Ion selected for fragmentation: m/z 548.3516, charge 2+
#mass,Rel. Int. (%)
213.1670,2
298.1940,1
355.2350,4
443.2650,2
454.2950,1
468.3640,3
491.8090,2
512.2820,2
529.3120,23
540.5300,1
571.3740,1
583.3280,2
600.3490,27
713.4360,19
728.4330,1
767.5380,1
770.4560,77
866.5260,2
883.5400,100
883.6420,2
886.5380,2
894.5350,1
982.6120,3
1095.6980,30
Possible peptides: {"LVLGLAPEKR": "99%"}
Modified residues: none
Molecular formula: C50H90N14O13
Precursor mass error: +6.8 ppm
Observed mass: 1094.689 Da
Order not fixed by the main ion series: P7-R10
Explained peaks:
355.2350  LGLA internal
491.8090  y9++
512.2820  y4-NH3
529.3120  y4
583.3280  y5-NH3
600.3490  y5
713.4360  y6
770.4560  y7
883.5400  y8
982.6120  y9
1095.6980  precursor

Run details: Species: Phytophthora nicotianae. Recorded for this sample: material: zoospore flagella membrane fraction; time: zoospore stage; medium: V8 liquid medium, then 2% water agar for 7 days, zoospores released in water; extract: membrane-enriched (Mem-PER), SDS-PAGE gel band in-gel tryptic digest. Proteins were digested with trypsin. The experiment used timsTOF Pro as its mass spectrometer.